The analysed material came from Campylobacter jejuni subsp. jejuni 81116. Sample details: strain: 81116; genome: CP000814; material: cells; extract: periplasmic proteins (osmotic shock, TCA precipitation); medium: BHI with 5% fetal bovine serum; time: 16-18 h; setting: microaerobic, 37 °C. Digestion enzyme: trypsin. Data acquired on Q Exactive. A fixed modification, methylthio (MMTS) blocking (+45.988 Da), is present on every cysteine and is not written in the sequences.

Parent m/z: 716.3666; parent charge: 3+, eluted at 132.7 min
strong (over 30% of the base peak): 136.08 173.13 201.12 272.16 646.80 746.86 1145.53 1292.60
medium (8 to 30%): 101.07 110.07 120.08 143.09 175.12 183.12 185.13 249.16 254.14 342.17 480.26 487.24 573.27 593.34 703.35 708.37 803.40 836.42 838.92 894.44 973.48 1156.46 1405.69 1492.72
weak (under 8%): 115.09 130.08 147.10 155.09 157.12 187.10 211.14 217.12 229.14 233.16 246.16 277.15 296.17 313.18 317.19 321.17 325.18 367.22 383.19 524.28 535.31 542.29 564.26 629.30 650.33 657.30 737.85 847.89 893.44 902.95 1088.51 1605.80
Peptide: SLAAQALSIFGDHQDIYAAR 99%
Modified residues: none | Formula: C95H147N27O30 | Calculated monoisotopic mass: 2146.0807 Da | Precursor error: -1.3 ppm | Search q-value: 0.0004 | Neutral mass: 2146.078 Da
Peak identities: 101.07 (Q immonium), 110.07 (H immonium), 120.08 (F immonium), 136.08 (Y immonium), 173.13 (a2), 175.12 (y1), 183.12 (b2-H2O), 185.13 (int LA), 201.12 (b2), 246.16 (y2), 249.16 (int IY-CO), 272.16 (b3), 277.15 (int IY), 317.19 (y3), 480.26 (y4), 487.24 (y8(2+)), 524.28 (b6-H2O), 542.29 (b6), 564.26 (y10-H2O(2+)), 573.27 (y10(2+)), 593.34 (y5), 646.80 (y11(2+)), 703.35 (y12(2+)), 708.37 (y6), 737.85 (y13-H2O(2+)), 746.86 (y13(2+)), 803.40 (y14(2+)), 836.42 (y7), 838.92 (y15(2+)), 894.44 (y16-NH3(2+)), 902.95 (y16(2+)), 973.48 (y8), 1088.51 (y9), 1145.53 (y10), 1292.60 (y11), 1405.69 (y12), 1492.72 (y13), 1605.80 (y14)